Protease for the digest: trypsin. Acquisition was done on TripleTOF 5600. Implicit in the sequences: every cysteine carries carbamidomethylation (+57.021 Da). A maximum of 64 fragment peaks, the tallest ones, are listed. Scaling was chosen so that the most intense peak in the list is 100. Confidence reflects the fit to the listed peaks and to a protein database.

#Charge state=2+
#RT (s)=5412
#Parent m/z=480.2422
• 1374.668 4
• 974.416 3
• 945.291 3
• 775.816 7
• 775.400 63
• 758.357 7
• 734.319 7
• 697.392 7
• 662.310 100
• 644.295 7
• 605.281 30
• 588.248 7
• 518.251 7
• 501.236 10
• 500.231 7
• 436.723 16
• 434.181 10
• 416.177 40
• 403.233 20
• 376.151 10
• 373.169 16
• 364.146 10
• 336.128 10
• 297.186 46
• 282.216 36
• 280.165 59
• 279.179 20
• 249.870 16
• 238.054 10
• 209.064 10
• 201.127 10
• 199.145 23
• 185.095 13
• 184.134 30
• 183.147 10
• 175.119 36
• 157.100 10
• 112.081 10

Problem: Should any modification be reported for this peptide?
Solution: None.

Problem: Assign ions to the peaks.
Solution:
m/z 157.100: a2
m/z 175.119: y1
m/z 185.095: b2
m/z 280.165: b3-H2O
m/z 403.233: y3
m/z 436.723: y8^2
m/z 501.236: y4-NH3
m/z 518.251: y4
m/z 605.281: y5
m/z 644.295: y6-H2O
m/z 662.310: y6
m/z 758.357: y7-NH3
m/z 775.400: y7

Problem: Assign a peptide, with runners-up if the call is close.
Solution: SPLGSDLDR - secure, 99%

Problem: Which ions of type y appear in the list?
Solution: y1, y3, y4, y5, y6, y7 and y8.

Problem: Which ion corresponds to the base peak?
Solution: Assignment for m/z 662.310: y6, i.e. the last 6 residues (GSDLDR), charge 1+.

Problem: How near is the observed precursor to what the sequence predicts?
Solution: The deviation from the calculated m/z of 480.2433 is -2.2 ppm.